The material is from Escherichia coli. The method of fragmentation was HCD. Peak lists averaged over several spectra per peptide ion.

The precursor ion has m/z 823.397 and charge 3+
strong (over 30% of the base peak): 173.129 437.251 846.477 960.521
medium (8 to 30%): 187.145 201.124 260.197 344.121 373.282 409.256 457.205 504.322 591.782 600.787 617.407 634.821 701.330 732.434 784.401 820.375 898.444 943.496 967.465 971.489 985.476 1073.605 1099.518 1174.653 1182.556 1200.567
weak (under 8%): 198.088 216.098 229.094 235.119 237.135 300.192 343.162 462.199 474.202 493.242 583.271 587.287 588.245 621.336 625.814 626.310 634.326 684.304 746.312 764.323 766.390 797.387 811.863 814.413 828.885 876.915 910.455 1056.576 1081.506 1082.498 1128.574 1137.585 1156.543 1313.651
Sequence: SIVHPSYNSNT(ph)LN(deam)N(deam)DIMLIKL
Confidence in the match: 95%
Other possibilities: -
Chemical formula: C105H171N26O38PS
Peak annotations:
260.197,y2
373.282,y3
187.145,y3++
617.407,y5
201.124,b2
300.192,b3
437.251,b4
621.336,b6
784.401,b7
898.444,b8
985.476,b9
493.242,b9++
1099.518,b10
766.390,b7-H2O
967.465,b9-H2O
1081.506,b10-H2O
1082.498,b10-NH3
1182.556,b11-H3PO4
591.782,b11-H3PO4++
746.312,b13-NH3++
173.129,a2
409.256,a4
235.119,int HP
237.135,int VH
462.199,int PSYN